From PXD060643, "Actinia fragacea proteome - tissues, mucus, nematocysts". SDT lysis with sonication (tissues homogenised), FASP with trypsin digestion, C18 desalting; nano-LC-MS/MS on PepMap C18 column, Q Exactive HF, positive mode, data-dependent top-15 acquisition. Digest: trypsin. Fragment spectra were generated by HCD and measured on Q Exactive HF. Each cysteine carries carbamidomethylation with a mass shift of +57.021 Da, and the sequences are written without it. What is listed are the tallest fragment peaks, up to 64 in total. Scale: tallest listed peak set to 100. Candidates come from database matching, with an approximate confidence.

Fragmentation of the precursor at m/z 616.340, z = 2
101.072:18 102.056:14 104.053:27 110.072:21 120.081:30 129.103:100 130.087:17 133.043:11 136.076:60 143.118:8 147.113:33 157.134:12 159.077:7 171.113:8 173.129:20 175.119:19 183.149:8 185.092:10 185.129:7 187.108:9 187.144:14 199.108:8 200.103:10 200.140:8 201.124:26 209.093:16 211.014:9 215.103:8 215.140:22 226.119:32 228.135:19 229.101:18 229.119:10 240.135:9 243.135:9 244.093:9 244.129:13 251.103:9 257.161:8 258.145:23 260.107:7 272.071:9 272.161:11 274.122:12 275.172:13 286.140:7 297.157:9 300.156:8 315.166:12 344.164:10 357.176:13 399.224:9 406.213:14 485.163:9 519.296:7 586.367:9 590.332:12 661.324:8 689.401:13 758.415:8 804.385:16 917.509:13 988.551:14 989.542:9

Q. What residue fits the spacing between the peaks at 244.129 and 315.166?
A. Taking the difference yields 71.037, in agreement with alanine (A), residue mass 71.037.

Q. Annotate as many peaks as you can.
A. {"y1 +K": 147.113, "y2 +Q": 275.172, "y3 +M": 406.213, "y4 +L": 519.296, "y5 +A": 590.332, "y6 +V": 689.401, "y8 +EV": 917.509, "y9 +A": 988.551, "b2 +DK": 244.129, "b3 +A": 315.166, "y1-18": 129.103, "y1-17": 130.087, "y2-18": 257.161, "y2-17": 258.145, "b2-18": 226.119, "b3-18": 297.157, "int(AEV)": 300.156, "int(AEVV)": 399.224, "imm Q": 101.072, "imm E": 102.056, "imm M": 104.053}

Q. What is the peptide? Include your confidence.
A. DKAEVVALMQK (near certain, 99%)

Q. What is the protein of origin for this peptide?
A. Golgin subfamily A member 4-like isoform X1 (LOC116302960, A0A6P8IP34, Actinia tenebrosa), residues 442 to 452.

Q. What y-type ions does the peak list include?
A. y1, y2, y3, y4, y5, y6, y8 and y9.